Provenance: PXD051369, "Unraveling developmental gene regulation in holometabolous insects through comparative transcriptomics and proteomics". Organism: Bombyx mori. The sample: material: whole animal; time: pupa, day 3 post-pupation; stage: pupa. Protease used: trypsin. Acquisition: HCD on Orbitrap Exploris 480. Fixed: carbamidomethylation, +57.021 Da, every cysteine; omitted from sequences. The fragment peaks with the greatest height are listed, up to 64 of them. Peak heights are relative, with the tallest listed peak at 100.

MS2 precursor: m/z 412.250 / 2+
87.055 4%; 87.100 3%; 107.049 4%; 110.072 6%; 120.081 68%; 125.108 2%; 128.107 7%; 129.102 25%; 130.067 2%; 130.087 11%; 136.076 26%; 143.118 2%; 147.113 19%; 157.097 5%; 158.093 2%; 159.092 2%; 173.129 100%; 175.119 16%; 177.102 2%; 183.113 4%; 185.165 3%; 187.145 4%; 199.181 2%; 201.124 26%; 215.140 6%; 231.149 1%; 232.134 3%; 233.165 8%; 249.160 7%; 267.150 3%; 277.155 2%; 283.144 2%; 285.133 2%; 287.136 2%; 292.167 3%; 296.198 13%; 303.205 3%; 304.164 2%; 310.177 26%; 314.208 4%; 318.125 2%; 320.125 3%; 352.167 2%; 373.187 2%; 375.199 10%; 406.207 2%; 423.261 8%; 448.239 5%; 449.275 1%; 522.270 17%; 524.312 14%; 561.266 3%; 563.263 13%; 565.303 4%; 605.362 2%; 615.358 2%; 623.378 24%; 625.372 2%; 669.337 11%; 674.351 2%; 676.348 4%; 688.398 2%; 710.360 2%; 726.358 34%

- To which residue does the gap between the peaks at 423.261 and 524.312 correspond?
  The observed gap, 101.051, agrees with the residue mass of threonine (T), 101.048.

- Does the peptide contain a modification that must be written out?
  Modifications to report: none.

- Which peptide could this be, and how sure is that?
  SLVTLYK - 0.98

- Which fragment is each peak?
  129.10: y1-H2O | 130.09: y1-NH3 | 136.08: Y immonium | 147.11: y1 | 173.13: a2 | 183.11: b2-H2O | 187.15: int. TL-CO | 201.12: b2 | 215.14: int. TL | 249.16: int. LY-CO | 277.16: int. LY | 292.17: y2-H2O | 296.20: int. LVT-H2O | 310.18: y2 | 314.21: int. LVT | 423.26: y3 | 524.31: y4 | 605.36: y5-H2O | 623.38: y5
Probable second peptide in the scan: VGFFAER/2 at m/z 413.22, with 157.10: b2 | 175.12: y1 | 304.16: b3 | 375.20: y3 | 522.27: b5 | 669.34: y5 | 726.36: y6